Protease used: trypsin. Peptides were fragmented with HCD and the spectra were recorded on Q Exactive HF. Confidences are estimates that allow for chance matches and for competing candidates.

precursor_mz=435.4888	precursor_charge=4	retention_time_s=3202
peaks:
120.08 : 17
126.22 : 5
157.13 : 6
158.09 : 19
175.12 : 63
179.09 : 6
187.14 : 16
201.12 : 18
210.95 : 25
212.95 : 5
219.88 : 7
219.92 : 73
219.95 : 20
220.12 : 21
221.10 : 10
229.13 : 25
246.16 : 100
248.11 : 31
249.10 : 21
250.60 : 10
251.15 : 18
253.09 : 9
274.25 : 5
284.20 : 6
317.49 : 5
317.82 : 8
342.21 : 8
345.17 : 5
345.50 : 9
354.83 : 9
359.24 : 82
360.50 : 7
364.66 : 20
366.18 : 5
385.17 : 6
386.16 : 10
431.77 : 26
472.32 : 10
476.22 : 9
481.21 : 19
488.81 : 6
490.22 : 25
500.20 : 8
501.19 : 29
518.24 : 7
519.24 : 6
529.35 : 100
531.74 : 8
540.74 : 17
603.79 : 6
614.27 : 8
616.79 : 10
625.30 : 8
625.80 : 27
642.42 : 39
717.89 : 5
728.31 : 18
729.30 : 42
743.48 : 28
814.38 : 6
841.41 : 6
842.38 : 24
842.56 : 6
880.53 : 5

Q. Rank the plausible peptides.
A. QHHDLDLHTLGLIAR
Conf.: 99%

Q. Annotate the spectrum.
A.
ion	m/z
y1 +R	175.12
y2 +A	246.16
y3 +I	359.24
y4 +L	472.32
y5 +G	529.35
y6 +L	642.42
y7 +T	743.48
y8 +H	880.53
y1-NH3	158.09
y2-NH3	229.13
y3-NH3	342.21
y8-H2O++	431.77
y9-NH3++	488.81
b2-H2O	248.11
b2-NH3	249.10
b3-H2O	385.17
b3-NH3	386.16
b4-H2O	500.20
b4-NH3	501.19
b4-H2O++	250.60
b5-NH3	614.27
b6-H2O	728.31
b6-NH3	729.30
b6-H2O++	364.66
b7-H2O	841.41
b7-NH3	842.38
b8-NH3++	490.22
b9-NH3++	540.74
b11-H2O++	625.30
b11-NH3++	625.80
internal LH	251.15
internal HD	253.09
internal LGL	284.20
internal HDL	366.18
internal HDLD	481.21

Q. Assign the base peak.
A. The signal at m/z 246.16 is annotated y2: the last 2 residues (AR), charge 1+.